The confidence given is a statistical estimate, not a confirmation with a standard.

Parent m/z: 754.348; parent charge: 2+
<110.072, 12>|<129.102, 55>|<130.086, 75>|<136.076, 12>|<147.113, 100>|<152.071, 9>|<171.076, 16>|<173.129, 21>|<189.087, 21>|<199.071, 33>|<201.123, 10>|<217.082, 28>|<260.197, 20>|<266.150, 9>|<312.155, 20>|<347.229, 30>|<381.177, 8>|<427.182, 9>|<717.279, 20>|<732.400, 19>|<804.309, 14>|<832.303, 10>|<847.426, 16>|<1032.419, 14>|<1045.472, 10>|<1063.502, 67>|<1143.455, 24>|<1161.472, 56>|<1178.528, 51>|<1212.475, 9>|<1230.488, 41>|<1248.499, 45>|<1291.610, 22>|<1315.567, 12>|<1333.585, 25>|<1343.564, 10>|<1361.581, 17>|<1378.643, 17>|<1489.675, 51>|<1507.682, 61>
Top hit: ESLDSEDRNDSIK (prob. 99%)
Modified residues: none | Formula: C59H98N18O28 | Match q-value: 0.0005 | Protein: LOW QUALITY PROTEIN: ral GTPase-activating protein subunit beta (LOC118274358, A0A9R0F647) | Protein positions: 1185-1197 | Neutral mass: 1506.681 Da
Ions assigned: 129.102 [y1-H2O]; 130.086 [y1-NH3]; 147.113 [y1]; 173.129 [int SL-CO]; 189.087 [a2]; 199.071 [b2-H2O]; 201.123 [int SL]; 217.082 [b2]; 260.197 [y2]; 312.155 [b3-H2O]; 347.229 [y3]; 427.182 [b4-H2O]; 732.400 [y6]; 847.426 [y7]; 1063.502 [y9]; 1143.455 [b10-H2O]; 1161.472 [b10]; 1178.528 [y10]; 1230.488 [b11-H2O]; 1248.499 [b11]; 1291.610 [y11]; 1333.585 [a12]; 1343.564 [b12-H2O]; 1361.581 [b12]; 1378.643 [y12]; 1507.682 [p]

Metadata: The study covers Spodoptera frugiperda and Trichoplusia ni. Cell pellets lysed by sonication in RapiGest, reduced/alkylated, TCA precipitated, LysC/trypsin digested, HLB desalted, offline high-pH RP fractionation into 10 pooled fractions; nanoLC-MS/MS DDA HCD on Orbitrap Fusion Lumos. The digesting enzyme was trypsin. Fragment peaks have been charge-reduced to 1+ wherever their charge could be determined.